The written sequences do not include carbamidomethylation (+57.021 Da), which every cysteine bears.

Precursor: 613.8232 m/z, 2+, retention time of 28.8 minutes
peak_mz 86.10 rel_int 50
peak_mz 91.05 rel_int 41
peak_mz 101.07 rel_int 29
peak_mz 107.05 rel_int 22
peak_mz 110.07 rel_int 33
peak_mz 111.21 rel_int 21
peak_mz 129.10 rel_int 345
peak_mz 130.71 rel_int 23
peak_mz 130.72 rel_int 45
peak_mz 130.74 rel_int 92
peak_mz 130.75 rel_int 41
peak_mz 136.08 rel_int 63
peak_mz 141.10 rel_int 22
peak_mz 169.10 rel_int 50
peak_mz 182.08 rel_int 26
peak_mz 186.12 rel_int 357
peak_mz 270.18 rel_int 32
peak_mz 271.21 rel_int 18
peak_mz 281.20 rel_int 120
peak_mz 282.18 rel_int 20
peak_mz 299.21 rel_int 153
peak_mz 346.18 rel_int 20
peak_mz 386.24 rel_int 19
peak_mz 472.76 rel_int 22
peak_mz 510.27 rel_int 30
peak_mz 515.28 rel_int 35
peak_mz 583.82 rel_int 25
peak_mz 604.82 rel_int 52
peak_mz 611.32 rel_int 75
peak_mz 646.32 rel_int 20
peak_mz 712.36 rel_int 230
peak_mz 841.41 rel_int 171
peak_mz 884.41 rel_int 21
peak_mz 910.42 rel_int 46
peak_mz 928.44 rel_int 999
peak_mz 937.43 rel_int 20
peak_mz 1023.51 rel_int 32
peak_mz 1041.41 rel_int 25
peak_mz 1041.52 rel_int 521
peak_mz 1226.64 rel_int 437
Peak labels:
182.08,y1
510.27,y4
611.32,y5
712.36,y6
841.41,y7
928.44,y8
1041.52,y9
186.12,b2
299.21,b3
386.24,b4
515.28,b5
472.76,b9^2
910.42,y8-H2O
1023.51,y9-H2O
169.10,b2-NH3
281.20,b3-H2O
282.18,b3-NH3
271.21,a3
604.82,precursor-H2O^2
1226.64,precursor
86.10,L/I immonium
136.08,Y immonium
Potential peptides:
- GKISETTARTY 99%
Modified residues: none | Elemental formula: C52H87N15O19 | Calculated mass: 1225.6303 Da | Mass error: +1.3 ppm | Matched intensity: 80% | Protein: ATP-dependent 6-phosphofructokinase, liver type (PFKL, P17858) | Position in protein: 143-153 | Precursor neutral mass: 1225.632 Da

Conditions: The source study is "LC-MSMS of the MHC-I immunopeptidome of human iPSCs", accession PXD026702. Taxonomy: Homo sapiens. The study profiles MHC class I-presented peptides of human induced pluripotent stem cells to find pluripotency-associated peptides that could serve as shared tumor-specific antigens. Three iPSC lines were analysed either untreated or after interferon gamma treatment to raise MHC-I levels, each in two technical injections. No protease was used to prepare these peptides. The experiment used Q Exactive HF as its mass spectrometer.